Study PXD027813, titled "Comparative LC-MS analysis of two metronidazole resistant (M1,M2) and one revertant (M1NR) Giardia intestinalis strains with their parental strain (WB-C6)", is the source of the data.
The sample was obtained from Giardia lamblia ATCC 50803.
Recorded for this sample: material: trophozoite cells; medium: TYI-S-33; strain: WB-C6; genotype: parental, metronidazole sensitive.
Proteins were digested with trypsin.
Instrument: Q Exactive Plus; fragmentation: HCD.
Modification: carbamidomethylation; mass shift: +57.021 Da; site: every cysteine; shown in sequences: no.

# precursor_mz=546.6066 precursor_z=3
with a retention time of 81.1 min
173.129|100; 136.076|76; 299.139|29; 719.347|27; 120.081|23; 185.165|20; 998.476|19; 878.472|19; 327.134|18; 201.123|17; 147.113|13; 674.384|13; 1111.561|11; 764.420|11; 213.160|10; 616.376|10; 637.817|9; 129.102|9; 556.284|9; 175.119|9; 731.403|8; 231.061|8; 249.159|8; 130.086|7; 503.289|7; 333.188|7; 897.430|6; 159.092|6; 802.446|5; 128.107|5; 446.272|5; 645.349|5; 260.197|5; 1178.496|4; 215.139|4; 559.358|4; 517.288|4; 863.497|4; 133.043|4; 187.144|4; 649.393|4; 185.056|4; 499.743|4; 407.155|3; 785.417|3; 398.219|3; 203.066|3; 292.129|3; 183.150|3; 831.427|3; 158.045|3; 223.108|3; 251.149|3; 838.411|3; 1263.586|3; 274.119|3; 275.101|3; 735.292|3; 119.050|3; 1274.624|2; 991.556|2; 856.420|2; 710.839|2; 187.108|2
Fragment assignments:
- 129.102: y1-H2O
- 130.086: y1-NH3
- 136.076: Y immonium
- 147.113: y1
- 173.129: a2
- 187.144: int IT-CO
- 201.123: b2
- 215.139: int IT
- 260.197: y2
- 299.139: int YY-CO
- 327.134: int YY
- 499.743: y9++
- 556.284: y10++
- 637.817: y11++
- 710.839: y12-NH3++
- 719.347: y12++
- 897.430: y8
- 998.476: y9
- 1111.561: y10
- 1274.624: y11
Sequence: SIYYITGDSLENLK plus a sodium ion in place of a proton (+21.982 Da), site not determined (90%)
Species: Giardia intestinalis